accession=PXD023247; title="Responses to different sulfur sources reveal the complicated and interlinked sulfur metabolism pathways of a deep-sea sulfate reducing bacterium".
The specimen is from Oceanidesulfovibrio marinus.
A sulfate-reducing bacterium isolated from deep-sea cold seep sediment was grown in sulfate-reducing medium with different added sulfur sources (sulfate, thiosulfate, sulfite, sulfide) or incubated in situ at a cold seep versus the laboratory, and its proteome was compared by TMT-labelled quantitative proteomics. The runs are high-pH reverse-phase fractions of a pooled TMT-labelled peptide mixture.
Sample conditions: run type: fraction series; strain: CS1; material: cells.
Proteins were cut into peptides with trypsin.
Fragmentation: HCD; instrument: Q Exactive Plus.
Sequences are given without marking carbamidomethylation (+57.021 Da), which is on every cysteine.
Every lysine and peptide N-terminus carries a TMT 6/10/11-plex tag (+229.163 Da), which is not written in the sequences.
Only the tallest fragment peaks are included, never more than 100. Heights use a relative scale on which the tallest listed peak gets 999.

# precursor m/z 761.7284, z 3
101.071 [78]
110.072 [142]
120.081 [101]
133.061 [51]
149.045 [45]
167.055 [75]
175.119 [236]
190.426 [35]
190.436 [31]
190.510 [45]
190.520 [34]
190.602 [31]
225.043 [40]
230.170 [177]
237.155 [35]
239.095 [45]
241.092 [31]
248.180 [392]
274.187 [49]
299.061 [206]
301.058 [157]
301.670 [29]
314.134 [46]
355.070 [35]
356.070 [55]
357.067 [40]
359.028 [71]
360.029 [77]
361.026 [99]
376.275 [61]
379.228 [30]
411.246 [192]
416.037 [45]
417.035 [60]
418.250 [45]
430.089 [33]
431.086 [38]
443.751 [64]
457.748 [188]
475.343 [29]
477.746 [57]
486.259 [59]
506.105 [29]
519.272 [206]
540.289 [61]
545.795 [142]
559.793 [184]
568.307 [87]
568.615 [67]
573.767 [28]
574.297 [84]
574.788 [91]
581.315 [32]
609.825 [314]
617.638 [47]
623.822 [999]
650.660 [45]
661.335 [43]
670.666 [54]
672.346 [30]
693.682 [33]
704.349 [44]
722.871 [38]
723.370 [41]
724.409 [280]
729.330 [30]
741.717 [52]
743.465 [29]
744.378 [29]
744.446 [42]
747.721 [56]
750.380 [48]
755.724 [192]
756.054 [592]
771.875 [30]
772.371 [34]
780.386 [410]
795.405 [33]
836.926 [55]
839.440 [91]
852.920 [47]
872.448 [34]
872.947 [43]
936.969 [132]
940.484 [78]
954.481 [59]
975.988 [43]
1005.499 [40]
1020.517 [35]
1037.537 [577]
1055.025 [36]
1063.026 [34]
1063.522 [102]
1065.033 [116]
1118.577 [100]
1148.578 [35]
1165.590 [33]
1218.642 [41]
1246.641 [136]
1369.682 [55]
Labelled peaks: 175.119: y1 +R, 274.187: y2 +V, 411.246: y3 +H, 540.289: y4 +E, 724.409: y6 +LA, 839.440: y7 +D, 940.484: y8 +T, 1037.537: y9 +P, 519.272: y9²⁺, 1165.590: y10 +Q, 1369.682: y12 +GF, 237.155: b2²⁺ +SR, 457.748: b6²⁺, 486.259: b7²⁺ +G, 1118.577: b8 +F, 559.793: b8²⁺, 1246.641: b9 +Q, 623.822: b9²⁺, 672.346: b10²⁺ +P, 722.871: b11²⁺ +T, 780.386: b12²⁺ +D, 836.926: b13²⁺ +L, 872.448: b14²⁺ +A, 936.969: b15²⁺ +E, 1005.499: b16²⁺ +H, 1055.025: b17²⁺ +V, 1020.517: y9-NH3, 1148.578: y10-NH3, 574.297: y10-H2O²⁺, 574.788: y10-NH3²⁺, 954.481: b7-NH3, 477.746: b7-NH3²⁺, 771.875: b12-NH3²⁺, 1218.642: a9, 755.724: precursor-H2O³⁺, 756.054: precursor-NH3³⁺, 314.134: int. PTD, 101.071: immonium Q, 110.072: immonium H, 120.081: immonium F, 230.170: whole tag, 723.370: b11²⁺ 13C, 772.371: b12-NH3²⁺ 13C, 872.947: b14²⁺ 13C
Peptide: SRPSQEGFQPTDLAEHVR
Match confidence: 0.99
Mods: only the fixed ones | Explained intensity: 63% | Cleavages seen: 13 of 17 | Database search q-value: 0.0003 | Specificity: one end was not made by the enzyme